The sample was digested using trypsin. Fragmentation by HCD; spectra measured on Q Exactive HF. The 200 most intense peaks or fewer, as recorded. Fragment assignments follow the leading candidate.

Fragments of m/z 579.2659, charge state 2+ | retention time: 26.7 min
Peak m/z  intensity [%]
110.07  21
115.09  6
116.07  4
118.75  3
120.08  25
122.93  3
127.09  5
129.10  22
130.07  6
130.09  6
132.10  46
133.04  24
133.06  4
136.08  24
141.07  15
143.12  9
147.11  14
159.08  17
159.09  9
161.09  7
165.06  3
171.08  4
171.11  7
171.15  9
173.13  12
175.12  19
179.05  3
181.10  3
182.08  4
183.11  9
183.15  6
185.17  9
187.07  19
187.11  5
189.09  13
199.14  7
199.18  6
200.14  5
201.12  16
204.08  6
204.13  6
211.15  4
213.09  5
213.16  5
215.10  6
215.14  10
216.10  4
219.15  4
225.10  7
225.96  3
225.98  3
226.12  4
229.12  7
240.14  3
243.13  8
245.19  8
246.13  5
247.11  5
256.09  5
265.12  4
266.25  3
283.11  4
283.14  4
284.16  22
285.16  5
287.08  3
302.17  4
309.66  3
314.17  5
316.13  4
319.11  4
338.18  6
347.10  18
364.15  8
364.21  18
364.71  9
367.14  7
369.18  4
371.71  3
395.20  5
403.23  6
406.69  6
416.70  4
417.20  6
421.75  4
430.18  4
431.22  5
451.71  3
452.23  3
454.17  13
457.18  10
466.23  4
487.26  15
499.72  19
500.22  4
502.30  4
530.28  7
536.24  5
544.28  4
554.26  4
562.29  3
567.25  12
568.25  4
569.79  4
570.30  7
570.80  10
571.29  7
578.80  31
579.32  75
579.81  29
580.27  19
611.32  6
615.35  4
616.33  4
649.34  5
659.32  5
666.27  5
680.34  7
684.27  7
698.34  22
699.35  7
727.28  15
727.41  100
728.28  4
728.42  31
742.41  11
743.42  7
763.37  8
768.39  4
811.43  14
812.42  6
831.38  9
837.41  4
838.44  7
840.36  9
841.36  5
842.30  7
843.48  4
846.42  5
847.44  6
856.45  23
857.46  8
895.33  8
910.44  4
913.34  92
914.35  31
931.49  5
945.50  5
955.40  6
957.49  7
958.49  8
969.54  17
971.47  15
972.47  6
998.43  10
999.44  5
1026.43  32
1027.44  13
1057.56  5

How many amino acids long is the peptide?
Length: 11 residues.

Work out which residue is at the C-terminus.
L/I, leucine or isoleucine.

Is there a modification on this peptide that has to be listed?
Yes. Mods: carbamidomethylation on C3.

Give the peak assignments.
132.10	y1
245.19	y2
611.32	y6
698.34	y7
811.43	y8
971.47	y9
187.07	b2
347.10	b3
684.27	b6
913.34	b9
457.18	b9++
1026.43	b10
680.34	y7-H2O
666.27	b6-H2O
895.33	b9-H2O
159.08	a2
319.11	a3
998.43	a10
338.18	ISH internal
367.14	HGGD internal
110.07	immonium H
133.04	immonium C(cam)
914.35	b9 isotope
972.47	y9 isotope
999.44	a10 isotope
1027.44	b10 isotope

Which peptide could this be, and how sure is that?
ADC(cam)ISHGGDLL (prob. 0.99)

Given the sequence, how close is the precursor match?
The mass error is -0.9 ppm, as the calculated m/z is 579.2664.

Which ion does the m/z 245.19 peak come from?
m/z 245.19 corresponds to y2, i.e. the last 2 residues (LL), charge 1+.

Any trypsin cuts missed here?
None were missed.

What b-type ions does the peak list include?
b2, b3, b6, b9 and b10.